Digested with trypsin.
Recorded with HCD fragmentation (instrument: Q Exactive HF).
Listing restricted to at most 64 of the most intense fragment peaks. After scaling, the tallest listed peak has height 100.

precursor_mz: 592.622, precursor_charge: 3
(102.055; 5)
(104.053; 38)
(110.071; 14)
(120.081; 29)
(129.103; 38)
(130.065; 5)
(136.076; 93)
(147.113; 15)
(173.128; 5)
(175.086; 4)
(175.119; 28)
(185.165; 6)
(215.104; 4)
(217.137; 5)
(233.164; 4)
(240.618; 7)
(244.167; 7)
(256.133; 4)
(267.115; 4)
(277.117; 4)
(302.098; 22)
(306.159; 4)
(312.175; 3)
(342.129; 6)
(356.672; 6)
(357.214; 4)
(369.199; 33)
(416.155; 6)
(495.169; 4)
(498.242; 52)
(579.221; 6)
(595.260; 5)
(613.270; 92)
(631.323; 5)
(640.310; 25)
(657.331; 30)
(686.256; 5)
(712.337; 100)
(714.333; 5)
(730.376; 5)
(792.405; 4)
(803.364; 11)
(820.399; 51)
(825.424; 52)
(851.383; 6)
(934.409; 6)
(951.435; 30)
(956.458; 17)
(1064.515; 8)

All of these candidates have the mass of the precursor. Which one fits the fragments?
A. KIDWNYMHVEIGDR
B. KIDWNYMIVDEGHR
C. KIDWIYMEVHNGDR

KIDWNYMIVDEGHR, option B. Matched b and y ion counts: 7 for A, 14 for B and 2 for C.

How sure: 99%
Fragment ions: 175.12 [y1] | 312.18 [y2] | 369.20 [y3] | 498.24 [y4] | 613.27 [y5] | 712.34 [y6] | 356.67 [y6 2+] | 825.42 [y7] | 956.46 [y8] | 357.21 [b3] | 657.33 [b5] | 820.40 [b6] | 951.44 [b7] | 1064.52 [b8] | 240.62 [y4-H2O 2+] | 595.26 [y5-H2O] | 640.31 [b5-NH3] | 803.36 [b6-NH3] | 934.41 [b7-NH3] | 792.41 [a6] | 215.10 [VD internal] | 302.10 [DEG internal] | 416.16 [DWN internal] | 579.22 [DWNY internal] | 102.06 [imm. E] | 104.05 [imm. M] | 110.07 [imm. H] | 136.08 [imm. Y]